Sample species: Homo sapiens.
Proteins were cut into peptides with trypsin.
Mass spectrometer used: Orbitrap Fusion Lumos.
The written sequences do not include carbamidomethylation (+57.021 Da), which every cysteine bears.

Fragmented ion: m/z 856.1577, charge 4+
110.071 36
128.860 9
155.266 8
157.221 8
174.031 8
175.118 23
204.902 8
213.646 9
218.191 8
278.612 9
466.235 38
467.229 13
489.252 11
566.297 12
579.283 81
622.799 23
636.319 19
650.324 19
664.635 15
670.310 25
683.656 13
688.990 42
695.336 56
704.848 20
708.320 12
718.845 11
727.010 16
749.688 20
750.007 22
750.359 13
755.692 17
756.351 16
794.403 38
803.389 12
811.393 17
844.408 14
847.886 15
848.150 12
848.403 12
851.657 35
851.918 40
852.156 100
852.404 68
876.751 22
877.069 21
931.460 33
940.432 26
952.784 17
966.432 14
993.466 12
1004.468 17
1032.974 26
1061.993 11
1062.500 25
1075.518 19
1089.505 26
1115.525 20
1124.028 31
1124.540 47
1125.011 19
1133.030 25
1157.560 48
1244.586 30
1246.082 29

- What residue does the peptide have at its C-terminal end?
  R, arginine.

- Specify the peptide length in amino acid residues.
  29 residues.

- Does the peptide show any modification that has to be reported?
  No, none to report.

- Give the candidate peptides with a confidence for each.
  1) RQQLHGQEQGHHGQEEQGLSPEHVEVYER, probability 99%

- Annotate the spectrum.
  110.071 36 immonium H
128.860 9 none
155.266 8 none
157.221 8 none
174.031 8 none
175.118 23 y1
204.902 8 none
213.646 9 none
218.191 8 none
278.612 9 none
466.235 38 y7(2+)
467.229 13 y3
489.252 11 b8(2+)
566.297 12 y4
579.283 81 y9(2+)
622.799 23 y10(2+)
636.319 19 none
650.324 19 b11(2+)
664.635 15 none
670.310 25 none
683.656 13 none
688.990 42 b18(3+)
695.336 56 y5
704.848 20 none
708.320 12 y18(3+)
718.845 11 b12(2+)
727.010 16 none
749.688 20 none
750.007 22 none
750.359 13 none
755.692 17 b20(3+)
756.351 16 none
794.403 38 y6
803.389 12 none
811.393 17 b14(2+)
844.408 14 none
847.886 15 none
848.150 12 none
848.403 12 none
851.657 35 precursor-H2O(4+)
851.918 40 none
852.156 100 none
852.404 68 none
876.751 22 b23(3+)
877.069 21 none
931.460 33 y7
940.432 26 b16(2+)
952.784 17 b25(3+)
966.432 14 none
993.466 12 y17(2+)
1004.468 17 b17(2+)
1032.974 26 b18(2+)
1061.993 11 y18(2+)
1062.500 25 y18(2+) iso1
1075.518 19 none
1089.505 26 b19(2+)
1115.525 20 none
1124.028 31 b20-H2O(2+)
1124.540 47 none
1125.011 19 none
1133.030 25 b20(2+)
1157.560 48 y9
1244.586 30 y10
1246.082 29 b22(2+)

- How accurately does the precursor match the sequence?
  The computed m/z is 856.1559; the error is therefore +2.1 ppm.

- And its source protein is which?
  Protamine-2 (PRM2, P04554), residues 18 to 46.

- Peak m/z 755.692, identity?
  m/z: 755.692 | Ion: b20(3+) | Description: the first 20 residues (RQQLHGQEQGHHGQEEQGLS), charge 3+

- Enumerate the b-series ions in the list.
  b8, b11, b12, b14, b16, b17, b18, b19, b20, b22, b23 and b25.